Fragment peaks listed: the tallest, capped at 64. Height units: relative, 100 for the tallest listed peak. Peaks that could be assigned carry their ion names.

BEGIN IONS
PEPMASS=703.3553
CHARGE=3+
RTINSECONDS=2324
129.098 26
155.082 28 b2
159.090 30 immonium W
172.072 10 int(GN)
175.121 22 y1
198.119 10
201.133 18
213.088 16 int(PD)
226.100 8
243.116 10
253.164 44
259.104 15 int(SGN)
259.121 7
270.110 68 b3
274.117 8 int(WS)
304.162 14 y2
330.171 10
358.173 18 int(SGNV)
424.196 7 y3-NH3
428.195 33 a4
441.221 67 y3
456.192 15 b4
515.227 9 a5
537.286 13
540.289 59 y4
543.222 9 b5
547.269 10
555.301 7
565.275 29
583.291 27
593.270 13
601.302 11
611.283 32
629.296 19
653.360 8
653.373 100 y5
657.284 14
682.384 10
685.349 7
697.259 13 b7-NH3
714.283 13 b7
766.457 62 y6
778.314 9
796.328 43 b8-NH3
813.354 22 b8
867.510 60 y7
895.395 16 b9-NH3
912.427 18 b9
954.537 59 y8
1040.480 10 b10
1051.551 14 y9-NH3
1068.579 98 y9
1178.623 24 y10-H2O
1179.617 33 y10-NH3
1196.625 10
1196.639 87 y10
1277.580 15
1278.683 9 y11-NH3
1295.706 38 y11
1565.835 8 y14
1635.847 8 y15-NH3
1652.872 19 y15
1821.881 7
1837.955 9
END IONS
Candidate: GPDWSGNVVQNSTILVHER (fairly confident)
Elemental formula: C91H142N28O30; Theoretical neutral mass: 2107.0447 Da; Measured neutral mass: 2107.044 Da; Order not shown by the fragments: G1-P2, G6-N7

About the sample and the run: Peptides were produced with trypsin as the protease.